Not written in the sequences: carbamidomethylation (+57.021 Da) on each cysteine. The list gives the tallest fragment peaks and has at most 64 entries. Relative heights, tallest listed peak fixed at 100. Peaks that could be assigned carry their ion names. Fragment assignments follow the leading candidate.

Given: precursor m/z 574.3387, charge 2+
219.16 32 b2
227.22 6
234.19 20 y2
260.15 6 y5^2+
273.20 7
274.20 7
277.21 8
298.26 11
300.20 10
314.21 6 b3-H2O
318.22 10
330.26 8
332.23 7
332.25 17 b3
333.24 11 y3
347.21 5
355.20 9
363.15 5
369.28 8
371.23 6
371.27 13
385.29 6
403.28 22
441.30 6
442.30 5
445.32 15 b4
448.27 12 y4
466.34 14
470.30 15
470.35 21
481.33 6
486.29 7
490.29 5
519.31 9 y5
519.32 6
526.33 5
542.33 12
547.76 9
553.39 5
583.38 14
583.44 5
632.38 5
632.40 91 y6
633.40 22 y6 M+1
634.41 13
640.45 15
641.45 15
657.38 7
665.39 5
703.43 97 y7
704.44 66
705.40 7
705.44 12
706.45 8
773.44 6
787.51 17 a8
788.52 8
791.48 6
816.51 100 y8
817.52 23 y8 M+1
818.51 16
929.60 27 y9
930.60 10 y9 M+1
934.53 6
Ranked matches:
  FAILALADVSK (prob. 99%)
Modified residues: none
Calculated monoisotopic mass: 1146.6649 Da
Share of listed intensity explained: 52%
Cleavages seen: 8 of 10
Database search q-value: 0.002
Taxon: Saccharomyces cerevisiae
Order not fixed by the main ion series: F1-A2, S10-K11

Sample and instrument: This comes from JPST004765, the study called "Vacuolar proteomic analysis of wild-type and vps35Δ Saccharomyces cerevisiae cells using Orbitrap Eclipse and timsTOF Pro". Organism: Saccharomyces cerevisiae. Sample conditions: strain: BY4741; material: isolated vacuoles; genotype: vps35 deletion; time: stationary phase. The protease used was trypsin. Fragment m/z values are accurate only to about 0.5.